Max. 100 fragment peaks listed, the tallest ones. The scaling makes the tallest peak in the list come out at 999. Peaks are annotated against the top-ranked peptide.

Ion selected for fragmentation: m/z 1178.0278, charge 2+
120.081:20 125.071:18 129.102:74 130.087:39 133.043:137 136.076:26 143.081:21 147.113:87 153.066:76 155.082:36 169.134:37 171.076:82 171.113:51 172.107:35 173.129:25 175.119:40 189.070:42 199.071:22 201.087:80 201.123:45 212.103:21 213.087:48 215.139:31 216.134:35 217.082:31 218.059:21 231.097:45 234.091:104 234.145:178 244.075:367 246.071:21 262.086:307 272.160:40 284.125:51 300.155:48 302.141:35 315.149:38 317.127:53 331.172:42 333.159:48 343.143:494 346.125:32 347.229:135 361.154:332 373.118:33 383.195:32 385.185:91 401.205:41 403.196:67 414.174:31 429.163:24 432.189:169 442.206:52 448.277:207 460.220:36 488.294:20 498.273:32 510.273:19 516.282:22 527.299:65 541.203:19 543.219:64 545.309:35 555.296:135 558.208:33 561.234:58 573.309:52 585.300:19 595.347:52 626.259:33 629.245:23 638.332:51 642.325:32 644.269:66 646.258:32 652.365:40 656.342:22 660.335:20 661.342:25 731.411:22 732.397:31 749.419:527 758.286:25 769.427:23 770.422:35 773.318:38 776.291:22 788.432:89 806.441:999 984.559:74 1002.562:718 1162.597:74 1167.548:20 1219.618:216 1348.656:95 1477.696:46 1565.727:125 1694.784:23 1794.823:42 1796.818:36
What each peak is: 147.113 = y1, 234.145 = y2, 347.229 = y3, 448.277 = y4, 595.347 = y5, 652.365 = y6, 749.419 = y7, 806.441 = y8, 1002.562 = y10, 1162.597 = y11, 1219.618 = y12, 1348.656 = y13, 1477.696 = y14, 1794.823 = y17, 262.086 = b2, 361.154 = b3, 432.189 = b4, 561.234 = b5, 129.102 = y1-H2O, 130.087 = y1-NH3, 216.134 = y2-H2O, 731.411 = y7-H2O, 732.397 = y7-NH3, 788.432 = y8-H2O, 984.559 = y10-H2O, 244.075 = b2-H2O, 343.143 = b3-H2O, 543.219 = b5-H2O, 644.269 = b6-H2O, 773.318 = b7-H2O, 133.043 = a1, 234.091 = a2, 333.159 = a3, 155.082 = GP internal, 171.113 = VA internal, 173.129 = TV-CO internal, 199.071 = ES-H2O internal, 201.087 = AE internal, 201.123 = TV internal, 212.103 = GPG internal, 213.087 = ET-H2O internal, 215.139 = TL internal, 217.082 = ES internal, 218.059 = GC[Carbamidomethyl] internal, 231.097 = ET internal, 272.160 = TVA internal, 300.155 = VAE internal, 346.125 = ESE internal, 401.205 = TVAE internal, 403.196 = PGFT internal, 516.282 = PGFTL internal, 555.296 = PVGPGF internal, 120.081 = Imm-F
Ranked matches:
1. C[Carbamidomethyl]TVAETESEEGC[Carbamidomethyl]PVGPGFTLSK 99%
Calculated mass: 2354.0406 Da
Mass error: +0.2 ppm
Matched intensity: 80%
Observed mass: 2354.041 Da
Residues the ladder does not order: C1-T2, T6-S8, P13-V14

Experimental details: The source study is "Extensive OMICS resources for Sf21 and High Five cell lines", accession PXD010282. Organisms in this study: Spodoptera frugiperda and Trichoplusia ni. Conditions of this sample: strain: Sf21; material: cells; extract: tryptic peptides, high pH reversed-phase prefractionated; method: MaxQuant Andromeda peak list, HCD FTMS. The peptides result from digestion with trypsin. Charge deconvolution was applied to those fragments whose charge was readable.